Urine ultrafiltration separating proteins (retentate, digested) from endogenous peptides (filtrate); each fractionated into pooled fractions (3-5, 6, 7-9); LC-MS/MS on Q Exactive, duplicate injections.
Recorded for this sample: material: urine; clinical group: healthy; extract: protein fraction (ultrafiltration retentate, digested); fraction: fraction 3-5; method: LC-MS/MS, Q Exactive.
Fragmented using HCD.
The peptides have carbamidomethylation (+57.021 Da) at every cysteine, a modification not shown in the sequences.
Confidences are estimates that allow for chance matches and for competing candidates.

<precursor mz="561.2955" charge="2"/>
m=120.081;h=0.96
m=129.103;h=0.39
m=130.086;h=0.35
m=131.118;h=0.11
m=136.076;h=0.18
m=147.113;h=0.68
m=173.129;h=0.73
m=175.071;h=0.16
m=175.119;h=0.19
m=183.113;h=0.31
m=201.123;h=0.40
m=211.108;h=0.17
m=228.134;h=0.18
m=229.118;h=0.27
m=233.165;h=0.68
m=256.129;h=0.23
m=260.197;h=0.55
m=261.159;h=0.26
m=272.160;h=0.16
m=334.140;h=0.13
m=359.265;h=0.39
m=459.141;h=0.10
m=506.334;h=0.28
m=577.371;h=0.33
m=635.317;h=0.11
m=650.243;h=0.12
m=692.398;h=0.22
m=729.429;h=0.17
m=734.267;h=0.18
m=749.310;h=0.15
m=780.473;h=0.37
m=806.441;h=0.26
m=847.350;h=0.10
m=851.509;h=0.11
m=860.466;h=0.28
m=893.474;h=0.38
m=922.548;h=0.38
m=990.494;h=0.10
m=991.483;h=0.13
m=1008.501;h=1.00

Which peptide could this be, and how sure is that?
{"LN[+0.9840]SNDAFVLK": "near certain, 99%"}

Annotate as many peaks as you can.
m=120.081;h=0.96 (immonium F)
m=129.103;h=0.39 (y1-H2O+)
m=130.086;h=0.35 (y1-NH3+)
m=131.118;h=0.11 (?)
m=136.076;h=0.18 (?)
m=147.113;h=0.68 (y1+)
m=173.129;h=0.73 (?)
m=175.071;h=0.16 (?)
m=175.119;h=0.19 (?)
m=183.113;h=0.31 (?)
m=201.123;h=0.40 (a2+)
m=211.108;h=0.17 (b2-H2O+)
m=228.134;h=0.18 (?)
m=229.118;h=0.27 (b2+)
m=233.165;h=0.68 (?)
m=256.129;h=0.23 (?)
m=260.197;h=0.55 (y2+)
m=261.159;h=0.26 (?)
m=272.160;h=0.16 (?)
m=334.140;h=0.13 (DAF internal)
m=359.265;h=0.39 (y3+)
m=459.141;h=0.10 (?)
m=506.334;h=0.28 (y4+)
m=577.371;h=0.33 (y5+)
m=635.317;h=0.11 (?)
m=650.243;h=0.12 (?)
m=692.398;h=0.22 (y6+)
m=729.429;h=0.17 (?)
m=734.267;h=0.18 (?)
m=749.310;h=0.15 (?)
m=780.473;h=0.37 (?)
m=806.441;h=0.26 (y7+)
m=847.350;h=0.10 (?)
m=851.509;h=0.11 (?)
m=860.466;h=0.28 (?)
m=893.474;h=0.38 (y8+)
m=922.548;h=0.38 (?)
m=990.494;h=0.10 (y9-H2O+)
m=991.483;h=0.13 (y9-NH3+)
m=1008.501;h=1.00 (y9+)